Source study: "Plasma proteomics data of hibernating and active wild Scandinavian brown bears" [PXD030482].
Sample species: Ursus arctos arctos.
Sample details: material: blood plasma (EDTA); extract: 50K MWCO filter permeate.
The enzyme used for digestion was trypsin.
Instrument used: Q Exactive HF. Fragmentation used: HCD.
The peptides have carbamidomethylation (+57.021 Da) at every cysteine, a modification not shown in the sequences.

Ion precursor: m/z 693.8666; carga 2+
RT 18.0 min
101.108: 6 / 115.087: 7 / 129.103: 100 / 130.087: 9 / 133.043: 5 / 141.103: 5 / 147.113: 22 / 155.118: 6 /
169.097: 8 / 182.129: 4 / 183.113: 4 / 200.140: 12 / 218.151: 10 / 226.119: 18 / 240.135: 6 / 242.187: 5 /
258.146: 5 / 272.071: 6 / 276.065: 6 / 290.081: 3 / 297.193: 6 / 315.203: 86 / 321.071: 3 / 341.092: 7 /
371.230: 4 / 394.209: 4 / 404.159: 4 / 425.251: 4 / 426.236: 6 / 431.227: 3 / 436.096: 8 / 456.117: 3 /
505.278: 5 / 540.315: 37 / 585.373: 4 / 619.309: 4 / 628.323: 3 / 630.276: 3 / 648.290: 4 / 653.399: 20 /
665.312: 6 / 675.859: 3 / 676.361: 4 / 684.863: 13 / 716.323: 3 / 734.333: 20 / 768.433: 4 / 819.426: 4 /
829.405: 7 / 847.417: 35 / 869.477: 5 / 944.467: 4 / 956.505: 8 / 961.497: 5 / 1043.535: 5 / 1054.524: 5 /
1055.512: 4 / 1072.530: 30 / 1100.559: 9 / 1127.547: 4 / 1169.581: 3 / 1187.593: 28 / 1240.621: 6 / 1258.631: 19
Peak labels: y1-H2O at 129.103 | y3 at 315.203 | y5 at 540.315 | b9 at 847.417 | b11 at 1072.530 | y12 at 1187.593 | y1 at 147.113 | b8 at 734.333 | y6 at 653.399 | y13 at 1258.631 | internal PQ at 226.119 | precursor-H2O++ at 684.863 | b2 at 200.140 | y2 at 218.151 | y1-NH3 at 130.087 | y11 at 1100.559 | internal PA at 169.097 | y9 at 956.505 | b9-H2O at 829.405 | y3-H2O at 297.193 | a1 at 101.108 | y4-NH3 at 426.236 | b13 at 1240.621 | y10 at 1043.535 | y8 at 869.477 | b11-H2O at 1054.524 | internal PA-CO at 141.103 | a9 at 819.426 | y7 at 768.433 | b10 at 944.467 | b2-NH3 at 183.113 | b2-H2O at 182.129 | y4-H2O at 425.251 | internal PQPA at 394.209 | b7 at 619.309 | b11-NH3 at 1055.512 | b12 at 1169.581 | b5 at 431.227 | b8-H2O at 716.323
Candidate: KASGSSTDLPQPAK
Confidence: 99%
PTMs: none | Formula: C58H99N17O22 | Monoisotopic mass: 1385.7151 Da | Error: +2.6 ppm | Bond coverage: 13 of 13